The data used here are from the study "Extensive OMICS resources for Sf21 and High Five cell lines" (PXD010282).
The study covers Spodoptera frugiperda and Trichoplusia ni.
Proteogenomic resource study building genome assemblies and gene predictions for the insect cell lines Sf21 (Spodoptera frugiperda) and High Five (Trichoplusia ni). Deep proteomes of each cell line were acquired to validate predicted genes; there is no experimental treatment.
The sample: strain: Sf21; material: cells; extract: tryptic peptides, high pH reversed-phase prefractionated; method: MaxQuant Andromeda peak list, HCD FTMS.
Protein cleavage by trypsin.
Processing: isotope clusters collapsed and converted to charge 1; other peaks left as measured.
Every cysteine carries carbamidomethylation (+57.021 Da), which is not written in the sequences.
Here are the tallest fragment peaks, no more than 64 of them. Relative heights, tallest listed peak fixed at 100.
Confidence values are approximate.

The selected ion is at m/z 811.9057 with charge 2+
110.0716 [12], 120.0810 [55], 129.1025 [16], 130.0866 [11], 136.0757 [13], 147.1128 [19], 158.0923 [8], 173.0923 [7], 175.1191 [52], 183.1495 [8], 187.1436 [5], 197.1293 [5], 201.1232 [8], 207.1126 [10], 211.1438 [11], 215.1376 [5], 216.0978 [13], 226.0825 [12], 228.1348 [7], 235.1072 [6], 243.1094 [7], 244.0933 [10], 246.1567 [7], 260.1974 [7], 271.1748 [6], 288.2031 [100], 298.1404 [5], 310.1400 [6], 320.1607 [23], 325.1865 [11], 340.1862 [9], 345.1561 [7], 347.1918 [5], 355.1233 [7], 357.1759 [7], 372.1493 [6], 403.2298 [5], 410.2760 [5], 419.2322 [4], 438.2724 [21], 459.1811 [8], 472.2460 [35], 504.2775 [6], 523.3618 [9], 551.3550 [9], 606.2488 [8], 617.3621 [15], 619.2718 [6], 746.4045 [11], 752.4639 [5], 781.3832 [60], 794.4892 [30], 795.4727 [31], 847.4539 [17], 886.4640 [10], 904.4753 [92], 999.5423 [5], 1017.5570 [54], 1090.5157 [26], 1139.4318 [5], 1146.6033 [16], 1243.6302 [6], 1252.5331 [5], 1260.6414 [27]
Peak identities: {"120.0810": "immonium F", "158.0923": "y1-NH3", "175.1191": "y1", "187.1436": "LT-CO internal", "197.1293": "LT-H2O internal", "207.1126": "a2", "215.1376": "LT internal", "216.0978": "SQ internal", "226.0825": "NE-H2O internal", "235.1072": "b2", "243.1094": "QN internal", "244.0933": "NE internal", "271.1748": "y2-NH3", "288.2031": "y2", "345.1561": "b3-H2O", "357.1759": "NEL internal", "372.1493": "QNE internal", "403.2298": "y3", "459.1811": "SQNE internal", "504.2775": "y4", "606.2488": "b5", "617.3621": "y5", "746.4045": "y6", "847.4539": "y7", "886.4640": "y8-H2O", "904.4753": "y8", "999.5423": "y9-H2O", "1017.5570": "y9", "1146.6033": "y10", "1260.6414": "y11"}
Peptide call: FSQNELGTELTDIR, 99%
PTMs: none; Formula: C69H111N19O26; Matched intensity: 57%; Bond coverage: 12 of 13; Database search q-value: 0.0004; Precursor neutral mass: 1621.797 Da